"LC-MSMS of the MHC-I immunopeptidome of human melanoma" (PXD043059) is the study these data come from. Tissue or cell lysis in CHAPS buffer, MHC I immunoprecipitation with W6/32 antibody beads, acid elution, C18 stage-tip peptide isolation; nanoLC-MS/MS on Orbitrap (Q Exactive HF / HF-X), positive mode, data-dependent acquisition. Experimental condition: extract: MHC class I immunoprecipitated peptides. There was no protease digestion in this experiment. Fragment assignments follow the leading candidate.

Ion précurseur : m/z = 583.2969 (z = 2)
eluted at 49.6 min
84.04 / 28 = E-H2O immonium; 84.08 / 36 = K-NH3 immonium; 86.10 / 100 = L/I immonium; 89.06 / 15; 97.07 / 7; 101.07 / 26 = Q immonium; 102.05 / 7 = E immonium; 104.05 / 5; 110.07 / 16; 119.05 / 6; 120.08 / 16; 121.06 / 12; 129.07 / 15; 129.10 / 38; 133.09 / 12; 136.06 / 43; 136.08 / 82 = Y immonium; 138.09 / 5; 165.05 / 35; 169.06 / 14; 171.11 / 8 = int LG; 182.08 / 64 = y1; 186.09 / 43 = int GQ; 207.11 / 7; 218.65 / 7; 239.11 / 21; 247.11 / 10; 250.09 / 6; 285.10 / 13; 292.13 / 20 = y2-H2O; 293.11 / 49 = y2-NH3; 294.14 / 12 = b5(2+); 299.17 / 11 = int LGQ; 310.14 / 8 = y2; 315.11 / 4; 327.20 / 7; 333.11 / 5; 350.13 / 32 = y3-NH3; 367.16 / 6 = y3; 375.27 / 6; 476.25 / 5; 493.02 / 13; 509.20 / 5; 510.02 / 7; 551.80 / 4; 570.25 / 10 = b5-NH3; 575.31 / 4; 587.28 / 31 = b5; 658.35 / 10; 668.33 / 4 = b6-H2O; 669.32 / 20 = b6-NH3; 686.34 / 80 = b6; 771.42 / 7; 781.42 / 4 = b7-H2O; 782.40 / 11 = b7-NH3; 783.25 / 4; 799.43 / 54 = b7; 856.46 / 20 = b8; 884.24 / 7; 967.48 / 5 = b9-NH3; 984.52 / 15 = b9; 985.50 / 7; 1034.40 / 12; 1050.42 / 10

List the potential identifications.
KSENQVLGQY (prob. 99%)

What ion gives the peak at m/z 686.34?
The ion observed at m/z 686.34 is b6. It represents the first 6 residues (KSENQV), charge 1+.

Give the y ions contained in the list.
y1, y2 and y3.

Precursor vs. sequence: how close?
The m/z calculates to 583.2960, so the error is +1.5 ppm.